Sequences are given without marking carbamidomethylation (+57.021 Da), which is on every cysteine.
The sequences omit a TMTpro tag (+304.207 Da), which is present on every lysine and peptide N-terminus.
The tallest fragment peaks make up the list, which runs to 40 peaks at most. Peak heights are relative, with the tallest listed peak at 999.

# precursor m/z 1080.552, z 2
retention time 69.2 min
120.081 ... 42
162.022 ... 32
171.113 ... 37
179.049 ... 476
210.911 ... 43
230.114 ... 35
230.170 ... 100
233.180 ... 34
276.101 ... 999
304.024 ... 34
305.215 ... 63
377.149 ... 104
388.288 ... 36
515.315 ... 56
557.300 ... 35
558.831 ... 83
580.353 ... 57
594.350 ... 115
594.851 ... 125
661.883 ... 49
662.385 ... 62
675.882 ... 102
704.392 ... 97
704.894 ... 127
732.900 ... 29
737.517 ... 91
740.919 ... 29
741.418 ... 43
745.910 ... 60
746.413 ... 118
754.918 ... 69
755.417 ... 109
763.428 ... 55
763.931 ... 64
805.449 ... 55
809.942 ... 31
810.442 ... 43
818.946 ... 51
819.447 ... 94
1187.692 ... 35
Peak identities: y_1 +C (179.049), y_2 +P (276.101), y_3 +T (377.149), b_1 +K (737.517), b_5 (1187.692), b_6++ +Y (675.882), b_7++ +G (704.392), b_8++ +T (754.918), b_9++ +Q (818.946), b_8-H2O++ (745.910), b_9-H2O++ (809.942), int TQ (230.114), imm. F (120.081), tag ion (305.215), b_7++ M+1 (704.894), b_8++ M+1 (755.417), b_9-H2O++ M+1 (810.442), b_9++ M+1 (819.447)
ID: KYESAYGTQFTPC
Est. probability: 0.99
Also possible: none found
Explained intensity: 67%
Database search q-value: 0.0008
Protein match: Trifunctional enzyme subunit alpha, mitochondrial (Hadha, Q64428)
Residues: 735-747
Species: Rattus norvegicus
Precursor neutral mass: 2159.089 Da
Cleavage: one end was not made by the enzyme
Residues the ladder does not order: Y2-A5

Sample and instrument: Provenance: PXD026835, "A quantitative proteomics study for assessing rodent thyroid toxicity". The sample material stems from Rattus norvegicus. Experimental condition: strain: Wistar (RjHan:WI), male; material: liver; fraction: 1. Enzyme: trypsin. Fragmentation by HCD; spectra measured on Q Exactive HF.